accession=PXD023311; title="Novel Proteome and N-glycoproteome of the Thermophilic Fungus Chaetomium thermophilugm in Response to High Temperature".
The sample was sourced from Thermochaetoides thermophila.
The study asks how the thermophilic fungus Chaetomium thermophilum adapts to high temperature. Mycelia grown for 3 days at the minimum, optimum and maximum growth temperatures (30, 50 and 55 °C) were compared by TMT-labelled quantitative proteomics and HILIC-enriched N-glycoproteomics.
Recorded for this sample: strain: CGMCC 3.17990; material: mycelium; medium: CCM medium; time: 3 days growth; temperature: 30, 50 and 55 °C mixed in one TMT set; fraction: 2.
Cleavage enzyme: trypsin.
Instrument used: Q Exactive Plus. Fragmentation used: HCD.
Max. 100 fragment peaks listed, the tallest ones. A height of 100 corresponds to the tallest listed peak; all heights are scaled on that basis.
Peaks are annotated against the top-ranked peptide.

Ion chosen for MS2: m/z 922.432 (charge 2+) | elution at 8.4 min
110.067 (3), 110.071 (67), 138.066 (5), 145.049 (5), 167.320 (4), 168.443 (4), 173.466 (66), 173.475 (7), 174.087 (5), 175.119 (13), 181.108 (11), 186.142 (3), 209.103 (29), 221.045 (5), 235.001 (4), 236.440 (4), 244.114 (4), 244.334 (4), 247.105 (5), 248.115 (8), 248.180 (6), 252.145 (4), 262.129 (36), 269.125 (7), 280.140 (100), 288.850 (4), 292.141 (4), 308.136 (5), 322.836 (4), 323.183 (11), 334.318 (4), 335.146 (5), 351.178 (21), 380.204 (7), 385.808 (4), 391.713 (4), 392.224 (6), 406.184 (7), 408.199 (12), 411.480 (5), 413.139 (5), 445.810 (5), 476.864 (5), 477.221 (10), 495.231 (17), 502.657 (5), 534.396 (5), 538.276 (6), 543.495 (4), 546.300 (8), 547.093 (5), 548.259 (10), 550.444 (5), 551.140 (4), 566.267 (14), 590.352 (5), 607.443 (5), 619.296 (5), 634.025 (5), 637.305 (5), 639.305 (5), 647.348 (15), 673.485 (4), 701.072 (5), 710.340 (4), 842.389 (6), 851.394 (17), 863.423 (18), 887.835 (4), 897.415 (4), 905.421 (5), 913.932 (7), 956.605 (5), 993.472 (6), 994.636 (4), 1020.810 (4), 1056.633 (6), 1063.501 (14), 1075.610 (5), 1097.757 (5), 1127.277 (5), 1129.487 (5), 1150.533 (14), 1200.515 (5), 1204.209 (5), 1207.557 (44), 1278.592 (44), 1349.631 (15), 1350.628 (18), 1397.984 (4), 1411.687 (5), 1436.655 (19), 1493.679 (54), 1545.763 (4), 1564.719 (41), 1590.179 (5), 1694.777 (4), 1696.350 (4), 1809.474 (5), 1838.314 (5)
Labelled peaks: Imm-H = 110.07, y1+ = 175.12, int(AH-CO) = 181.11, int(AH) = 209.10, a3+ = 252.15, b3-H2O+ = 262.13, b3+ = 280.14, a4+ = 323.18, b4+ = 351.18, a5+ = 380.20, b5+ = 408.20, b6-H2O+ = 477.22, b6+ = 495.23, a7+ = 538.28, y5+ = 546.30, b7-H2O+ = 548.26, b7+ = 566.27, b8-H2O+ = 619.30, b8+ = 637.31, y6+ = 647.35, y18-H2O++ = 842.39, y18++ = 851.39, y8+ = 863.42, y10+ = 1063.50, y11+ = 1150.53, y12+ = 1207.56, y13+ = 1278.59, y14+ = 1349.63, y14+ 13C = 1350.63, y15+ = 1436.66, y16+ = 1493.68, y17+ = 1564.72
First choice: AAHAGSAAGSAESETGSVQR (confidence 99%)
PTMs: none
Monoisotopic mass: 1842.8456 Da
Protein: Eukaryotic translation initiation factor 3 subunit A (TIF32, G0SHB1)
Position in protein: 524-543
Species: Chaetomium thermophilum
Measured neutral mass: 1842.849 Da
Order not fixed by the main ion series: A11-E12, S13-E14, G16-Q19